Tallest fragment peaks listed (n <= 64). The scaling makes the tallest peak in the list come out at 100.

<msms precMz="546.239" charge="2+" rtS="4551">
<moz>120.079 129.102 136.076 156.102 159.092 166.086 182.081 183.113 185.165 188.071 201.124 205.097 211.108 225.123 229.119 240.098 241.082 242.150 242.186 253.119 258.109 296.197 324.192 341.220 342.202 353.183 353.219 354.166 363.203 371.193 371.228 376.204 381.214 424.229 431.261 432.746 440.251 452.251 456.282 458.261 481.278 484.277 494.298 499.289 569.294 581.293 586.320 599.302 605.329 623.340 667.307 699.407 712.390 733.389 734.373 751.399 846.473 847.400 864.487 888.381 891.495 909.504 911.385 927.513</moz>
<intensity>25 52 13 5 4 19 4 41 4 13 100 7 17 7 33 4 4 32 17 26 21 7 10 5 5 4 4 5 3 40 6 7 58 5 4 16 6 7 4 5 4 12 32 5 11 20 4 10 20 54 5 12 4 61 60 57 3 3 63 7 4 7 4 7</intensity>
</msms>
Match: DEKFFENY
Estimated confidence: 0.50
Peak labels:
m/z 120.079: imm(F)
m/z 136.076: imm(Y)
m/z 182.081: y1
m/z 667.307: b5
m/z 847.400: y6
Probable second peptide in the scan: EVIQEIKSF/2 at m/z 546.80, with y1 166.086, b2 229.119, y2 253.119, b3 342.202, y3 381.214, y4 494.298, b5 599.302, y5 623.340, b6 712.390, y6 751.399, y7 864.487, b8 927.513

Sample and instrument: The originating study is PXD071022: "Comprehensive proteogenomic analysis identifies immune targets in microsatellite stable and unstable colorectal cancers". The sample was prepared from Homo sapiens. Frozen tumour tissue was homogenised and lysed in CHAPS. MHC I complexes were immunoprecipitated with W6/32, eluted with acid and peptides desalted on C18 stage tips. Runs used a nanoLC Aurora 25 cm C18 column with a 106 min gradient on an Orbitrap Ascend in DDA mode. The sample: material: primary tumor tissue (large intestine); clinical group: colorectal adenocarcinoma; extract: HLA class I peptides (W6/32 immunoprecipitation). Data were acquired on peptides that had not been treated with a protease. Recorded on Orbitrap Ascend.